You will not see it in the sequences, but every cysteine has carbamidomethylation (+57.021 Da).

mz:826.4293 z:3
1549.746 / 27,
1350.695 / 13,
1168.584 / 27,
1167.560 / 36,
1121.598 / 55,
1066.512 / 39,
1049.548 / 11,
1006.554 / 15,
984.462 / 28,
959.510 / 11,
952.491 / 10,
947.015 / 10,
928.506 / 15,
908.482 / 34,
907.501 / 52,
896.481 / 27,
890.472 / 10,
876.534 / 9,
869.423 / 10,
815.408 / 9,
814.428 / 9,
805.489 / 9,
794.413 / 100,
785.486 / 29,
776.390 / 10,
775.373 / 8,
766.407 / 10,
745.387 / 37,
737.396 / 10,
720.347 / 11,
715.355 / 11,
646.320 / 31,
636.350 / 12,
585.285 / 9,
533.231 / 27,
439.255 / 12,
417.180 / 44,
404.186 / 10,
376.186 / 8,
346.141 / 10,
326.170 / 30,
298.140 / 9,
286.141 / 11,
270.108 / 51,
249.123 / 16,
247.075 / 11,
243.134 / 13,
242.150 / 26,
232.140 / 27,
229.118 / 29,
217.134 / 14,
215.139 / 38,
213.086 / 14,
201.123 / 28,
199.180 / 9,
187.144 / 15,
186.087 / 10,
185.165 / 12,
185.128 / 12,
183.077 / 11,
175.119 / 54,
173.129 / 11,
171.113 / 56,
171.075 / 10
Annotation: 175.119 = y1+; 232.140 = y2+; 242.150 = b2+; 270.108 = PGD internal; 286.141 = GDI internal; 326.170 = PDL internal; 404.186 = y4+; 439.255 = PDLL internal; 533.231 = y5+; 646.320 = y6+; 745.387 = y7+; 775.373 = y15++; 928.506 = b8+; 1066.512 = y10+; 1167.560 = y11+; 1549.746 = y15+
Putative peptide: IQFTPDLLPGDITGTYVLEGDGR
Confidence in the match: 90%
Modifications: none | Chemical formula: C111H173N27O37 | Theoretical neutral mass: 2476.2486 Da | Intensity explained: 32% | Backbone bonds with an ion: 10 of 22 | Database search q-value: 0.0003 | Protein match: ATPase, AAA family (MXAN_6477, Q1CYC4) | Protein positions: 61-83 | Taxon: Myxococcus xanthus | Measured neutral mass: 2476.266 Da

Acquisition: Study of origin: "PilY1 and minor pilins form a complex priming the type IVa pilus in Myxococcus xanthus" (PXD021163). Sample: Myxococcus xanthus DK 1622. The sample: strain: DK1622 derivative. Enzyme: trypsin. Instrument of acquisition: Q Exactive.